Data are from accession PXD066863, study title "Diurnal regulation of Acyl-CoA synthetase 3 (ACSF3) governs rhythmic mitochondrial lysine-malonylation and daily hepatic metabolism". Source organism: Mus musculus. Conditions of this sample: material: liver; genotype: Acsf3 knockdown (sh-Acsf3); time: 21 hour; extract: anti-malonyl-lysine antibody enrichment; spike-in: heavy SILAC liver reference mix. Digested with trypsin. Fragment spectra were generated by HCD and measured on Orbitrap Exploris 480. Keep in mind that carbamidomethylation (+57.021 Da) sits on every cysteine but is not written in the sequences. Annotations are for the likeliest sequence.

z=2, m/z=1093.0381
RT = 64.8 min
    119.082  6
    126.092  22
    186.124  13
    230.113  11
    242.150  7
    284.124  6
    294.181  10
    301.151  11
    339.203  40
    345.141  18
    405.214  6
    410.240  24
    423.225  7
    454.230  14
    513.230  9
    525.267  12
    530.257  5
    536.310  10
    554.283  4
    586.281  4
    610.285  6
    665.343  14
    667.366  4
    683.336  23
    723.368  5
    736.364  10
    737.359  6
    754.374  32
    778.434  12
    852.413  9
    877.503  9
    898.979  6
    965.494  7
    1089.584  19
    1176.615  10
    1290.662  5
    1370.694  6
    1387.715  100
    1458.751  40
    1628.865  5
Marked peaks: y2 +FK 294.181, y3 +E 423.225, y4 +I 536.310, y6 +LE 778.434, y7 +V 877.503, y9 +PD 1089.584, y10 +S 1176.615, y11 +N 1290.662, y12 +P 1387.715, y13 +A 1458.751, b2 +TQ 230.113, b3 +D 345.141, b5 +PA 513.230, y3-H2O 405.214, y12-NH3 1370.694, int(DPA) 284.124, int(PAK(mal)A) 454.230, int(PDVLE) 554.283, int(PNSPDV) 610.285, int(PDVLEI) 667.366
Candidate: TQDPAK(mal)APNSPDVLEIEFK - 0.99
Chemical formula: C96H149N23O35 | Error: +1.4 ppm | Explained intensity: 54% | From protein: Argininosuccinate synthase (Ass1, P16460) | Location: 210-228 | Species: Mus musculus | Precursor neutral mass: 2184.062 Da | Residues the ladder does not order: T1-Q2, P4-A5, P11-D12, L14-E15, F18-K19